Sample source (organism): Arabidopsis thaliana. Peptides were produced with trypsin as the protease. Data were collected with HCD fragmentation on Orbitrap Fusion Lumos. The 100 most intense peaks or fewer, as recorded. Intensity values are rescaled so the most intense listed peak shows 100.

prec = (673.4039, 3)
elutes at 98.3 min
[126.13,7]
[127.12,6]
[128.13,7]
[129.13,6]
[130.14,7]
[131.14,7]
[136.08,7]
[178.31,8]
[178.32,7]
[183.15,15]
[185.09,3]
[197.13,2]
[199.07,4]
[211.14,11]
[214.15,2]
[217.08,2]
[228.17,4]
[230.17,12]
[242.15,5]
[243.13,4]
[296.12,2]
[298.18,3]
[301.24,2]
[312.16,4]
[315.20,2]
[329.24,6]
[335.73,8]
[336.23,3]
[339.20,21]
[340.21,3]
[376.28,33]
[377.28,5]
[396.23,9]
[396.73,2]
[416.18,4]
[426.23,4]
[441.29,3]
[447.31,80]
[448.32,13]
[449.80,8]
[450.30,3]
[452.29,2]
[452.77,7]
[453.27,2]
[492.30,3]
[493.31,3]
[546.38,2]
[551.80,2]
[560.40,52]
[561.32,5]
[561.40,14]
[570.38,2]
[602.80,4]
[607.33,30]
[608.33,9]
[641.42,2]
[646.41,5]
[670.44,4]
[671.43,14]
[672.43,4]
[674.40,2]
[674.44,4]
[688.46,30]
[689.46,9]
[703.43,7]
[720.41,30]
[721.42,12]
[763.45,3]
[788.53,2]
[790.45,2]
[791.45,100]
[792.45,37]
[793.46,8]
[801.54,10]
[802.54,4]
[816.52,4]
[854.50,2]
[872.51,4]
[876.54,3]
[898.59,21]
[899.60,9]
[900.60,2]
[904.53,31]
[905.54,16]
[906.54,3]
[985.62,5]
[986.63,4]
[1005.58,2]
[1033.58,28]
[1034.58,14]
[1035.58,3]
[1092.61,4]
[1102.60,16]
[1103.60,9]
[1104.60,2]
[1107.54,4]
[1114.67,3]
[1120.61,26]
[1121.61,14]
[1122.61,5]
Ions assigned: 376.28 = y1+, 447.31 = y2+, 560.40 = y3+, 688.46 = y4+, 801.54 = y5+, 898.59 = y6+, 449.80 = y6++, 985.62 = y7+, 493.31 = y7++, 1114.67 = y8+, 329.24 = b1+, 492.30 = b2+, 607.33 = b3+, 720.41 = b4+, 791.45 = b5+, 904.53 = b6+, 1033.58 = b7+, 1120.61 = b8+, 670.44 = y4-H2O+, 671.43 = y4-NH3+, 441.29 = y6-NH3++, 1102.60 = b8-H2O+, 301.24 = a1+, 763.45 = a5+, 876.54 = a6+, 1005.58 = a7+, 1092.61 = a8+, 183.15 = internal PL-CO, 185.09 = internal SP, 199.07 = internal ES-H2O, 211.14 = internal PL, 214.15 = internal LQ-CO, 217.08 = internal ES, 242.15 = internal LQ, 243.13 = internal IE, 298.18 = internal SPL, 339.20 = internal PLQ, 426.23 = internal SPLQ, 452.29 = internal PLQL, 136.08 = immonium Y, 230.17 = tag ion, 126.13 = reporter, 127.12 = reporter, 128.13 = reporter, 129.13 = reporter, 130.14 = reporter, 131.14 = reporter, 340.21 = internal PLQ iso1, 377.28 = y1+ iso1, 448.32 = y2+ iso1, 450.30 = y6++ iso1, 561.40 = y3+ iso1, 608.33 = b3+ iso1, 672.43 = y4-NH3+ iso1, 689.46 = y4+ iso1, 721.42 = b4+ iso1, 792.45 = b5+ iso1, 793.46 = b5+ iso2, 802.54 = y5+ iso1, 899.60 = y6+ iso1, 900.60 = y6+ iso2, 905.54 = b6+ iso1, 906.54 = b6+ iso2, 986.63 = y7+ iso1, 1034.58 = b7+ iso1, 1035.58 = b7+ iso2, 1103.60 = b8-H2O+ iso1, 1104.60 = b8-H2O+ iso2, 1121.61 = b8+ iso1, 1122.61 = b8+ iso2
Shortlist:
  (tmt)-VYDIAIESPLQLAK(tmt), 0.99
Theoretical neutral mass: 2017.1865 Da
Mass error: +1.7 ppm
Matched intensity: 88%
Bonds covered: 13 of 13
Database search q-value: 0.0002
Neutral mass: 2017.190 Da